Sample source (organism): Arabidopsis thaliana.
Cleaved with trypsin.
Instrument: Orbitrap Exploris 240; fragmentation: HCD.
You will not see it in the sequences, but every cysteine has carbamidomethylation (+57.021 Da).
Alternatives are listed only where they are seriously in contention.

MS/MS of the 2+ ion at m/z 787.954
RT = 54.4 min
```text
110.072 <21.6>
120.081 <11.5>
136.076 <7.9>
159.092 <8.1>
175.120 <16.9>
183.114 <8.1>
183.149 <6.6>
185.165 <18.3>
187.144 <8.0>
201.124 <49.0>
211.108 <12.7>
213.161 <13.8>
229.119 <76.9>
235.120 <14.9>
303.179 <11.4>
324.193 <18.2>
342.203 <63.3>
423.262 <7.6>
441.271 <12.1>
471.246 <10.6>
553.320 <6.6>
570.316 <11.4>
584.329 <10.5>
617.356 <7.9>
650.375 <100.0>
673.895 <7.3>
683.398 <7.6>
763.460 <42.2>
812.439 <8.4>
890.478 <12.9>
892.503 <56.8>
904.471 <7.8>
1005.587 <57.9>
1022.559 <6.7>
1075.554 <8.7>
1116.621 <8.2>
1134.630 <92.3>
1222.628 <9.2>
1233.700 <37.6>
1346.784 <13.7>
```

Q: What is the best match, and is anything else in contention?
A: EVLVELELPHIQR (confidence 99%)

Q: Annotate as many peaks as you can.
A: 110.072 -> imm H | 175.120 -> y(1) | 185.165 -> int. VL-CO | 201.124 -> a(2) | 211.108 -> b(2)-H2O | 213.161 -> int. VL | 229.119 -> b(2) | 235.120 -> int. PH | 303.179 -> y(2) | 324.193 -> b(3)-H2O | 342.203 -> b(3) | 423.262 -> b(4)-H2O | 441.271 -> b(4) | 471.246 -> int. VELE | 553.320 -> y(4) | 570.316 -> b(5) | 617.356 -> y(10) 2+ | 650.375 -> y(5) | 673.895 -> y(11) 2+ | 683.398 -> b(6) | 763.460 -> y(6) | 812.439 -> b(7) | 892.503 -> y(7) | 1005.587 -> y(8) | 1116.621 -> y(9)-H2O | 1134.630 -> y(9) | 1233.700 -> y(10) | 1346.784 -> y(11)